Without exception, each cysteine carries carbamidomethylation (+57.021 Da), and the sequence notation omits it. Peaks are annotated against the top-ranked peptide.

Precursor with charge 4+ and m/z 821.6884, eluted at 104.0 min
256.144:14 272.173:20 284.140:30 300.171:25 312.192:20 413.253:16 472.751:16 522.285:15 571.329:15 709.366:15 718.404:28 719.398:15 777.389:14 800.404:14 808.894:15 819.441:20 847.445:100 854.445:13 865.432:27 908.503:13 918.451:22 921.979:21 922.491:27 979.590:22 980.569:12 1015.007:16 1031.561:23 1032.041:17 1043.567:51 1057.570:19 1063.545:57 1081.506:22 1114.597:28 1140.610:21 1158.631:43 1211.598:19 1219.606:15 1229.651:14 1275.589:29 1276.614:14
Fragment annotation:
- 918.45: y8
- 1081.51: y9 +Y
- 1275.59: y11 +GH
- 808.89: y14²⁺ +DLL
- 865.43: y15²⁺ +L
- 921.98: y16²⁺ +I
- 1015.01: y17²⁺ +W
- 1063.55: y18²⁺ +P
- 709.37: y18³⁺
- 571.33: b5
- 718.40: b6 +F
- 847.45: b7 +E
- 472.75: b8²⁺ +P
- 1057.57: b9 +L
- 1158.63: b10 +T
- 854.45: y8-CH4SO
- 1211.60: y11-CH4SO
- 1140.61: b10-H2O
- 256.14: internal-PW-CO
- 272.17: internal-WI-CO
- 284.14: internal-PW
- 300.17: internal-WI
- 312.19: internal-PLT
- 413.25: internal-WIL
Candidate peptides:
1. IRFPGFEPLTPWILDLLGHYAVM(ox)NNPTR | high
Mods: oxidation on M23
Formula: C154H231N39O39S
Theoretical neutral mass: 3282.7012 Da
Matched intensity: 67%
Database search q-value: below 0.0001
Species: Homo sapiens
Observed mass: 3282.724 Da

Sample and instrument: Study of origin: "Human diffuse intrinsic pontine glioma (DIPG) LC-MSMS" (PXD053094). Species of origin: Homo sapiens. Experimental condition: material: anti-Flag immunoprecipitate from whole-cell lysate; extract: Flag affinity pull-down, SDS-PAGE gel bands. The peptides come from proteins digested with trypsin. Instrument = Q Exactive HF; fragmentation = HCD.